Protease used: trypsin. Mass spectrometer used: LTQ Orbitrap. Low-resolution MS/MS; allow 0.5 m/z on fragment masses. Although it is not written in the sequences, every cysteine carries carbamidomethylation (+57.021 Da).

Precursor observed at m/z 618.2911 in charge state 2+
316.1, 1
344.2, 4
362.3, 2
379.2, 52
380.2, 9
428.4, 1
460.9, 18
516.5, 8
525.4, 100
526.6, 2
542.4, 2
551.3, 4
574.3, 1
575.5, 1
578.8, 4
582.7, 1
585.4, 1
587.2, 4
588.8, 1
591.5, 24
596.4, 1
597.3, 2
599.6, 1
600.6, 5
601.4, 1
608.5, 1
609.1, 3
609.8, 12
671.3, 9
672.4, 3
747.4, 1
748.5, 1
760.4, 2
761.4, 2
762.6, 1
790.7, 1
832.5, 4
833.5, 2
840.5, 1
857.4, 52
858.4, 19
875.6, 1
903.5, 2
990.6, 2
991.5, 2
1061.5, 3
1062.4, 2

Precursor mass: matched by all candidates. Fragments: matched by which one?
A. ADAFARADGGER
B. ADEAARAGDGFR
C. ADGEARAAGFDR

(B)
Ion matches (b and y): 5 for A, 8 for B and 5 for C.

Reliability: secure
Fragment assignments: y3 379.2, y3 M+1 380.2, y9^2+ 460.9, y10-H2O^2+ 516.5, y10^2+ 525.4, y5 551.3, y7-NH3 761.4, y8-NH3 832.5, y8-NH3 M+1 833.5, b9 857.4, b9 M+1 858.4, y9-NH3 903.5, b11 1061.5, b11 M+1 1062.4